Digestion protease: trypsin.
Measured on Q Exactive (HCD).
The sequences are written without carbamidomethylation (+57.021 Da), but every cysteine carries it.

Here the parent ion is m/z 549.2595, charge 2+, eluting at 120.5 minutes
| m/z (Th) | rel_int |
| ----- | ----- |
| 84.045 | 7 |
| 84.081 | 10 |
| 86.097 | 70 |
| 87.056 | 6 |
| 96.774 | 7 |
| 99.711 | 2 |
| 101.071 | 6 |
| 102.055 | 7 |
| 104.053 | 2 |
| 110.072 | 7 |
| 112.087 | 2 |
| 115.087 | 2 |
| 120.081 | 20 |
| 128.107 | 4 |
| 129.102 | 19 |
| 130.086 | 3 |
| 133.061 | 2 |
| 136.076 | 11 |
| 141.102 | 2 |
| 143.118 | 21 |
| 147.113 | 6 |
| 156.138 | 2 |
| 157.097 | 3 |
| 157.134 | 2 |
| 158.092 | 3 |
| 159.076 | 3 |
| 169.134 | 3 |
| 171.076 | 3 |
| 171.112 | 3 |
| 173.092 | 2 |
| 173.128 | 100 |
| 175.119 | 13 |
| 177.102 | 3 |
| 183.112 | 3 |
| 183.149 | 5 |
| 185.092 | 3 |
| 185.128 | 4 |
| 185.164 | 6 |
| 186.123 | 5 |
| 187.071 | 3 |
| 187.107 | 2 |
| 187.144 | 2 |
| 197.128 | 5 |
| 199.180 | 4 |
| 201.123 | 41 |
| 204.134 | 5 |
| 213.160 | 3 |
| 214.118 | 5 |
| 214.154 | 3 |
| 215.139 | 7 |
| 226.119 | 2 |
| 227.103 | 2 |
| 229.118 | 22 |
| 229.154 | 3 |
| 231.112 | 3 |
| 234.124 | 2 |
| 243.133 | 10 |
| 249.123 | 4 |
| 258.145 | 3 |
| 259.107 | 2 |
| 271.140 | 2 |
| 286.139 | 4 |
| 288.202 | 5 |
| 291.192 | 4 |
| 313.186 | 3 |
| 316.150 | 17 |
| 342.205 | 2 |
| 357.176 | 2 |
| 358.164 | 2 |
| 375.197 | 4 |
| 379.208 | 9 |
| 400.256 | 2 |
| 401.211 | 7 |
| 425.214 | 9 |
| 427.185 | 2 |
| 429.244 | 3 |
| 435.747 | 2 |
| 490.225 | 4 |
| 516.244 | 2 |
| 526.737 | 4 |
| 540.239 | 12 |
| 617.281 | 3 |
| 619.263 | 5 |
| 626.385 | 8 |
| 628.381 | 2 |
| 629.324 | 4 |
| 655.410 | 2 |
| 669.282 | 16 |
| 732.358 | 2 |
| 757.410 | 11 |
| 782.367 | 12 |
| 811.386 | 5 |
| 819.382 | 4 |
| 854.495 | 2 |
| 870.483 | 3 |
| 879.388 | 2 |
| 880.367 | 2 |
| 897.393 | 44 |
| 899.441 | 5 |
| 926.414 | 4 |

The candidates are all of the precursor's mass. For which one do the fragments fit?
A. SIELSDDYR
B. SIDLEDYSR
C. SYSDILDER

Option B: SIDLEDYSR.

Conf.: confident
Labelled peaks: 173.128 is a2 | 86.097 is immonium L/I | 897.393 is y7 | 201.123 is b2 | 229.118 is int(ID) | 316.150 is b3 | 669.282 is y5 | 175.119 is y1 | 540.239 is y4 | 782.367 is y6 | 136.076 is immonium Y | 243.133 is int(LE) | 425.214 is y3 | 215.139 is int(LE-CO) | 84.045 is immonium E-H2O | 102.055 is immonium E | 183.112 is b2-H2O | 158.092 is y1-NH3 | 879.388 is y7-H2O | 880.367 is y7-NH3 | 112.087 is immonium R-NH3 | 342.205 is int(IDL)